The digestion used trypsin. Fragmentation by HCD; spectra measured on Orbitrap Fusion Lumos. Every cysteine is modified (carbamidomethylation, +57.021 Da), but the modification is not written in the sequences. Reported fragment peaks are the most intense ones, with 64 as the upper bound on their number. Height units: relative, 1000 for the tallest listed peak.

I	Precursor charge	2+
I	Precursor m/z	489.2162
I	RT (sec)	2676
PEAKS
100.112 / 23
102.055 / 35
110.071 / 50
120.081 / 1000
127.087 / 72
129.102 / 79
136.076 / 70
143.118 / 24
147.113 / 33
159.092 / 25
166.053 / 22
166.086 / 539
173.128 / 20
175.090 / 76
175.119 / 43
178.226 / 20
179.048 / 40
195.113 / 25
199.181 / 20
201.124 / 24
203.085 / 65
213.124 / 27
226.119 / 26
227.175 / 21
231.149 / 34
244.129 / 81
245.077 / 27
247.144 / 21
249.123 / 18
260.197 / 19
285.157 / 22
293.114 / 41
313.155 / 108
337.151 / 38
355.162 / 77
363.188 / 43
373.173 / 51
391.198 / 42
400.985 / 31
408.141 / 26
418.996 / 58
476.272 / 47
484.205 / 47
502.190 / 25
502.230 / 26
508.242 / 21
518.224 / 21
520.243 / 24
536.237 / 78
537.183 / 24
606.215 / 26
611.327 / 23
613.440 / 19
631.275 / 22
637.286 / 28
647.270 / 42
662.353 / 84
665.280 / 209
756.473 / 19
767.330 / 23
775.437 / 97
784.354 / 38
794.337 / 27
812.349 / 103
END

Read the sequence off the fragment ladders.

The precursor at m/z 489.2162 with charge 2+ has a neutral mass of 976.418 Da.

We read the b series from the N-terminus, starting from a proton (1.007):
b2 244.129: +243.122 = possibly D + K, or R + S (order not shown)
b3 373.173: +129.044 = E
b4 536.237: +163.064 = Y
b5 665.280: +129.043 = E
b6 812.349: +147.069 = F
Difference between MH+ less water and the last b ion: 147.07 = F

These singly charged ions give only part of the sequence: [gap 243.122]EYEFF.

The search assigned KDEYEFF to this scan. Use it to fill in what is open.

243.122 Da is KD, whose residues add up to 243.122.
Total: 976.418 Da calculated, 976.418 Da from the precursor.

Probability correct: 0.95
Peak assignments: 102.055: immonium E; 120.081: immonium F; 136.076: immonium Y; 166.086: y1; 226.119: b2-H2O; 244.129: b2; 245.077: int DE; 293.114: int EY; 313.155: y2; 355.162: b3-H2O; 373.173: b3; 408.141: int DEY; 508.242: a4; 518.224: b4-H2O; 536.237: b4; 537.183: int DEYE; 637.286: a5; 647.270: b5-H2O; 665.280: b5; 784.354: a6; 794.337: b6-H2O; 812.349: b6